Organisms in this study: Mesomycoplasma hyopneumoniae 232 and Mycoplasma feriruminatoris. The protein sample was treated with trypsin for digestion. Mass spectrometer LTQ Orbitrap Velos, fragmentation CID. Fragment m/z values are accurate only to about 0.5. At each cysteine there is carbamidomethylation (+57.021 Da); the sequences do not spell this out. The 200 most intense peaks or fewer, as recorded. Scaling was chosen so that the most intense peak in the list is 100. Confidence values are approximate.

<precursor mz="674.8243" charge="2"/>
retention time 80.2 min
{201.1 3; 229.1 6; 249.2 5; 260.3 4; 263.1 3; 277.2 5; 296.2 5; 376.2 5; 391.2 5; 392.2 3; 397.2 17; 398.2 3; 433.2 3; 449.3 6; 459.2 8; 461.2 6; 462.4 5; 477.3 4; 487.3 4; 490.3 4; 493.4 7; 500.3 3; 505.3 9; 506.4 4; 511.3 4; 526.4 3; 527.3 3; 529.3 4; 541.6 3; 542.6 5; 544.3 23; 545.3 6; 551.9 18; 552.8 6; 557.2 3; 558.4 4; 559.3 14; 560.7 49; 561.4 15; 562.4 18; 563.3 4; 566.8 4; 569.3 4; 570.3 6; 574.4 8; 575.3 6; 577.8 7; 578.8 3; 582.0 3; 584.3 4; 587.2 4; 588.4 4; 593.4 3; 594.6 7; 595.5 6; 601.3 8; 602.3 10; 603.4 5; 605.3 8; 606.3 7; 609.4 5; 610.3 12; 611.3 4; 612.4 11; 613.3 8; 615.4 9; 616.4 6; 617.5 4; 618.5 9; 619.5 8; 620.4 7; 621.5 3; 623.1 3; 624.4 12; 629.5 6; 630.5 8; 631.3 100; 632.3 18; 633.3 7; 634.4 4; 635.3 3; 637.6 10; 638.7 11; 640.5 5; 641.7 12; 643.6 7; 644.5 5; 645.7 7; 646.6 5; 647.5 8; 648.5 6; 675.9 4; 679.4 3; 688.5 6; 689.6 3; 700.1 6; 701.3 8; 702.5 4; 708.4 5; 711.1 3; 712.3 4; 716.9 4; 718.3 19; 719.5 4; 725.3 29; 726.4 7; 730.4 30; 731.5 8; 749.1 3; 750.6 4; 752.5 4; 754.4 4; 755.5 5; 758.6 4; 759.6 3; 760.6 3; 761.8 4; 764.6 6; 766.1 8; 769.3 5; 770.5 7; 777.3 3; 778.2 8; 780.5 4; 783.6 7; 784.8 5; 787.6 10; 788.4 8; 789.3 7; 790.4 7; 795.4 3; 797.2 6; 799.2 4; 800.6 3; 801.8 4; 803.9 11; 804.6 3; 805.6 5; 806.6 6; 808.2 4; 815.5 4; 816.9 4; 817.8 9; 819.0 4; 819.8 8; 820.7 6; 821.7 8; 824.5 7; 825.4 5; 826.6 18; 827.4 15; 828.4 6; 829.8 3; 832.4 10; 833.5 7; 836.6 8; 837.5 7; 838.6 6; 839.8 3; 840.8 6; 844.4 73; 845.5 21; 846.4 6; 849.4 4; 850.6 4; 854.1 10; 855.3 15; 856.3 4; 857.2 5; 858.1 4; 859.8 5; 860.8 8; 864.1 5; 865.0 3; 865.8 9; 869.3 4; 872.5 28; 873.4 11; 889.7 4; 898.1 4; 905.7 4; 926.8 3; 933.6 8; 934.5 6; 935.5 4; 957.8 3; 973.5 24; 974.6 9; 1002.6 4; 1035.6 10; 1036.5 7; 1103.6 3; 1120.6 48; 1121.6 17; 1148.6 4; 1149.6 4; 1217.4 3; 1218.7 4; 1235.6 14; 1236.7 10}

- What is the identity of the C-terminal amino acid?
  Residue: lysine (K).

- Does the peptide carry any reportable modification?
  None.

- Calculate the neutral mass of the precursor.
  In daltons, 1347.634, from (m/z − 1.00728) × 2.

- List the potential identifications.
  IDFENVSFSYK
ID confidence: 0.99

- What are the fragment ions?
  y_5 (631.3) | y_7 (844.4) | y_9²⁺ (560.7) | y_9 (1120.6) | y_6 (730.4) | y_8 (973.5) | y_4 (544.3) | y_7 M+1 (845.5) | b_6 (718.3) | y_5 M+1 (632.3) | y_3 (397.2) | y_9 M+1 (1121.6) | y_10 (1235.6) | y_10 M+1 (1236.7) | b_5-NH3 (602.3) | y_8 M+1 (974.6) | b_4 (505.3) | y_10²⁺ (618.5) | b_6-NH3 (701.3) | b_5-H2O (601.3) | y_6 M+1 (731.5) | b_2 (229.1) | y_4 M+1 (545.3) | b_3 (376.2) | b_5-NH3 M+1 (603.4) | b_6 M+1 (719.5) | a_4 (477.3) | b_6-NH3 M+1 (702.5) | b_4 M+1 (506.4) | y_3 M+1 (398.2)